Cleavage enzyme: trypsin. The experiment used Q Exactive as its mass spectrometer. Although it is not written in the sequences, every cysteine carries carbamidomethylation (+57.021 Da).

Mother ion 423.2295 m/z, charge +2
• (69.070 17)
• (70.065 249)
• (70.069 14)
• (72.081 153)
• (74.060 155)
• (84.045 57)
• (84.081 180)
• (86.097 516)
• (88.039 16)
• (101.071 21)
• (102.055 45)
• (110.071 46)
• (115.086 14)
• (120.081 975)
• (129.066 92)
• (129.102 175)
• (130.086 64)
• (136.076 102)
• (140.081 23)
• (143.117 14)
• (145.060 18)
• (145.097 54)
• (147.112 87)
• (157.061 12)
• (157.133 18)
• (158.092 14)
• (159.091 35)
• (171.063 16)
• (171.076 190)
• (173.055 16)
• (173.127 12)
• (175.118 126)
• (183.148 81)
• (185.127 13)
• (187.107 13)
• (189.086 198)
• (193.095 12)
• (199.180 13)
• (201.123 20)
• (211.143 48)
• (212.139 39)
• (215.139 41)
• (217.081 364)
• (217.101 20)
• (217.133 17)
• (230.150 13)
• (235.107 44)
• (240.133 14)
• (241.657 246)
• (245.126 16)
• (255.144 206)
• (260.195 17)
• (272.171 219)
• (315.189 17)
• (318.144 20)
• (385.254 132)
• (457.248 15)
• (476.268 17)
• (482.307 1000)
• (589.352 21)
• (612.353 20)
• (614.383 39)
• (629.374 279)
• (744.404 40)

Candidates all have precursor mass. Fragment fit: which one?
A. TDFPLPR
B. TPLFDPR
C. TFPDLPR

A, that is, TDFPLPR. Number of matched b and y ions: 9 for A, 3 for B and 4 for C.

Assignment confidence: confident, 99%
Assignments:
- 70.065: immonium P
- 74.060: a(1)
- 86.097: immonium L/I
- 88.039: immonium D
- 120.081: immonium F
- 158.092: y(1)-NH3
- 175.118: y(1)
- 183.148: internal PL-CO
- 189.086: a(2)
- 211.143: internal PL
- 217.081: b(2)
- 217.133: internal FP-CO
- 241.657: y(4)(2+)
- 245.126: internal FP
- 255.144: y(2)-NH3
- 272.171: y(2)
- 315.189: y(5)(2+)
- 385.254: y(3)
- 482.307: y(4)
- 612.353: y(5)-NH3
- 629.374: y(5)
- 744.404: y(6)